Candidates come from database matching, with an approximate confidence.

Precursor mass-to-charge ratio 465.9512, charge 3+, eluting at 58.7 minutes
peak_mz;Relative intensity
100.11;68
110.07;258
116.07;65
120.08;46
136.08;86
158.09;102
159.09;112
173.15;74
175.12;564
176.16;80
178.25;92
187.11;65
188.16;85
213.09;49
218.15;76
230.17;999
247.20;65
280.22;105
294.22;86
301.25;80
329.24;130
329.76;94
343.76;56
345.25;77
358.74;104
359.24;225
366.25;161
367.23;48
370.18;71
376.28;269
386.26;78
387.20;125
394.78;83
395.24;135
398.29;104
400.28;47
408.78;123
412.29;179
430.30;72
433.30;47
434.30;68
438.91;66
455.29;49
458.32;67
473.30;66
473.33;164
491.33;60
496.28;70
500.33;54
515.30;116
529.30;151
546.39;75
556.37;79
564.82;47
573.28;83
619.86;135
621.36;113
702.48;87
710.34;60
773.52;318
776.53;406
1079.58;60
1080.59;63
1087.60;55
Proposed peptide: [TMT6plex]-K[TMT6plex]VHWPDR
Confidence: 99%
Share of listed intensity explained: 34%
Bond coverage: 5 of 6
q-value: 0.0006
Protein: Protein translocase subunit SecE (secE, B8G1U8)
Species: Desulfitobacterium hafniense
Residues the ladder does not order: P5-D6
Identified fragments: immonium H at 110.07 | y1-NH3 at 158.09 | immonium W at 159.09 | y1 at 175.12 | cleaved tag at 230.17 | b1 2+ at 294.22 | b2 2+ at 343.76 | y3-NH3 at 370.18 | y3 at 387.20 | b3 2+ at 412.29 | y4 at 573.28 | y5 at 710.34

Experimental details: The sample derives from Desulfitobacterium hafniense DCB-2. Recorded for this sample: strain: DCB-2; material: cells; extract: OFF-Gel peptide fraction; fraction: 12. Digestion was done with trypsin. Fragmentation: HCD; instrument: Orbitrap Fusion Lumos.